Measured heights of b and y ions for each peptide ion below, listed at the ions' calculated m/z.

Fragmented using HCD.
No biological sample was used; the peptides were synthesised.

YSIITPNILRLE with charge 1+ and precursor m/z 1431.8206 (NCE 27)
530.33(22) [y(4)] 854.51(45) [y(7)] 902.50(20) [b(8)] 1171.68(78) [b(10)] 1181.73(15) [y(10)] 1284.77(100) [b(11)]

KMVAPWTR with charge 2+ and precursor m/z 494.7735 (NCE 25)
175.12(4) [y(1)] 260.14(10) [b(2)] 359.21(11) [b(3)] 430.25(14) [b(4)] 430.73(1) [y(7)^2+] 559.30(38) [y(4)]
630.34(38) [y(5)] 729.40(87) [y(6)] 860.44(100) [y(7)]

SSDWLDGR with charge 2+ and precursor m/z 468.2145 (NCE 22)
175.07(43) [b(2)] 175.12(1) [y(1)] 232.14(24) [y(2)] 290.10(29) [b(3)] 323.67(8) [y(5)^2+] 347.17(52) [y(3)]
381.18(13) [y(6)^2+] 424.70(6) [y(7)^2+] 460.25(95) [y(4)] 476.18(20) [b(4)] 589.26(10) [b(5)] 646.33(73) [y(5)]
704.29(2) [b(6)] 761.36(100) [y(6)] 848.39(8) [y(7)]

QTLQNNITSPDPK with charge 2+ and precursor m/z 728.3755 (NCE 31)
147.11(22) [y(1)] 230.11(18) [b(2)] 244.17(100) [y(2)] 343.20(10) [b(3)] 359.19(4) [y(3)] 456.25(24) [y(4)]
471.26(8) [b(4)] 543.28(25) [y(5)] 585.30(4) [b(5)] 644.33(24) [y(6)] 699.34(3) [b(6)] 757.41(15) [y(7)]
871.45(11) [y(8)] 985.49(19) [y(9)] 1113.55(11) [y(10)] 1226.64(7) [y(11)]

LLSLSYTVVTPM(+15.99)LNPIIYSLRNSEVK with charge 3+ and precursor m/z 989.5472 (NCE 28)
147.11(7) [y(1)] 227.18(28) [b(2)] 246.18(12) [y(2)] 314.21(25) [b(3)] 709.90(8) [y(12)^2+] 945.51(100) [y(16)^2+]
996.04(57) [y(17)^2+] 1045.57(61) [y(18)^2+] 1095.10(26) [y(19)^2+] 1095.58(52) [y(9)] 1145.63(38) [y(20)^2+] 1227.16(18) [y(21)^2+]
1270.68(28) [y(22)^2+] 1418.80(11) [y(12)]

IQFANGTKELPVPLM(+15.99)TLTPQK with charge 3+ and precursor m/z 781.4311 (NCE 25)
147.11(3) [y(1)] 242.15(42) [b(2)] 372.22(19) [y(3)] 389.22(9) [b(3)] 417.72(1) [y(7)^2+] 460.26(4) [b(4)]
473.27(11) [y(4)] 474.27(2) [y(8)^2+] 495.26(8) [b(9)^2+] 522.79(100) [y(9)^2+] 551.80(8) [b(10)^2+] 572.33(2) [y(10)^2+]
574.30(3) [b(5)] 600.32(18) [b(11)^2+] 620.85(13) [y(11)^2+] 649.86(9) [b(12)^2+] 687.40(6) [y(6)] 698.39(2) [b(13)^2+]
732.37(2) [b(7)] 805.96(2) [y(14)^2+] 834.44(11) [y(7)] 878.97(1) [b(16)^2+] 885.00(2) [y(16)^2+] 942.02(6) [y(17)^2+]
947.52(4) [y(8)] 977.54(8) [y(18)^2+] 989.51(6) [b(9)] 1044.58(57) [y(9)] 1051.07(29) [y(19)^2+] 1102.59(16) [b(10)]
1143.64(2) [y(10)] 1240.70(14) [y(11)] 1298.71(23) [b(12)]

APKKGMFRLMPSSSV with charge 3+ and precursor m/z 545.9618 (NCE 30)
118.09(77) [y(1)] 169.10(12) [b(2)] 205.12(86) [y(2)] 292.15(6) [y(3)] 297.19(15) [b(3)] 458.76(5) [b(8)^2+]
476.24(10) [y(5)] 482.31(12) [b(5)] 580.83(65) [b(10)^2+] 629.35(7) [b(11)^2+] 672.87(55) [b(12)^2+] 716.38(100) [b(13)^2+]
759.90(83) [b(14)^2+] 1160.64(9) [b(10)]

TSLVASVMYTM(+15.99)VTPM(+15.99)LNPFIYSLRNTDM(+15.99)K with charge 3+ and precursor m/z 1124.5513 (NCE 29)
147.11(7) [y(1)] 189.09(11) [b(2)] 294.15(43) [y(2)] 302.17(57) [b(3)] 401.24(24) [b(4)] 472.28(19) [b(5)]
490.75(8) [y(8)^2+] 559.31(14) [b(6)] 572.28(13) [y(9)^2+] 658.38(9) [b(7)] 750.88(21) [y(12)^2+] 780.37(10) [y(6)]
807.90(11) [y(13)^2+] 980.48(26) [y(8)] 986.49(100) [y(16)^2+] 1037.01(66) [y(17)^2+] 1086.55(32) [y(18)^2+] 1143.55(24) [y(9)]
1160.06(22) [y(19)^2+] 1210.59(32) [y(20)^2+] 1292.12(32) [y(21)^2+] 1357.64(50) [y(22)^2+] 1407.17(16) [y(23)^2+] 1486.21(24) [y(25)^2+]
1500.75(45) [y(12)] 1614.79(11) [y(13)]

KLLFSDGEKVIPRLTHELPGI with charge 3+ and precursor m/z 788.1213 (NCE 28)
132.10(2) [y(1)] 189.12(2) [y(2)] 242.19(3) [b(2)] 286.18(100) [y(3)] 355.27(4) [b(3)] 399.26(6) [y(4)]
502.34(3) [b(4)] 559.32(3) [b(10)^2+] 615.86(2) [b(11)^2+] 704.40(6) [b(6)] 829.98(3) [y(15)^2+] 849.50(2) [b(15)^2+]
887.50(1) [y(16)^2+] 890.46(3) [b(8)] 918.03(6) [b(16)^2+] 931.01(3) [y(17)^2+] 982.55(26) [b(17)^2+] 1004.55(6) [y(18)^2+]
1039.09(85) [b(18)^2+] 1061.09(12) [y(19)^2+] 1117.63(7) [b(10)] 1117.63(7) [y(20)^2+] 1132.65(5) [y(10)] 1230.71(1) [b(11)]

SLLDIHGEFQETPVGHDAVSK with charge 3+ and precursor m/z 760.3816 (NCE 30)
147.11(17) [y(1)] 201.12(58) [b(2)] 234.14(21) [y(2)] 314.21(11) [b(3)] 328.67(3) [y(6)^2+] 333.21(4) [y(3)]
357.18(5) [y(7)^2+] 404.25(14) [y(4)] 406.72(3) [y(8)^2+] 429.23(26) [b(4)] 455.24(66) [y(9)^2+] 505.77(19) [y(10)^2+]
519.28(9) [y(5)] 570.79(7) [b(10)^2+] 635.31(17) [b(11)^2+] 656.34(13) [y(6)] 679.38(13) [b(6)] 685.83(6) [b(12)^2+]
713.36(43) [y(7)] 736.40(5) [b(7)] 800.88(3) [y(15)^2+] 812.43(15) [y(8)] 865.44(20) [b(8)] 869.41(19) [y(16)^2+]
909.48(100) [y(9)] 925.96(4) [y(17)^2+] 983.47(6) [y(18)^2+] 1010.53(20) [y(10)] 1012.51(19) [b(9)] 1040.01(6) [y(19)^2+]
1139.57(5) [y(11)] 1140.57(22) [b(10)] 1269.61(15) [b(11)] 1370.66(9) [b(12)]

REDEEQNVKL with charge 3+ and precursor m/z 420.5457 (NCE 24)
132.10(78) [y(1)] 260.20(61) [y(2)] 286.15(19) [b(2)] 359.27(9) [y(3)] 401.18(46) [b(3)] 473.31(43) [y(4)]
530.22(100) [b(4)] 601.37(28) [y(5)] 659.26(51) [b(5)] 787.32(11) [b(6)] 1000.43(9) [b(8)]

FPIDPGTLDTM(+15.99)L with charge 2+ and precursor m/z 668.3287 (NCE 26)
132.10(31) [y(1)] 245.13(29) [b(2)] 279.14(73) [y(2)] 358.21(11) [b(3)] 380.18(38) [y(3)] 473.24(90) [b(4)]
495.21(13) [y(4)] 608.30(8) [y(5)] 627.31(56) [b(6)] 728.36(45) [b(7)] 841.45(71) [b(8)] 863.42(24) [y(8)]
956.47(100) [b(9)] 978.44(13) [y(9)] 1057.52(81) [b(10)] 1204.56(50) [b(11)]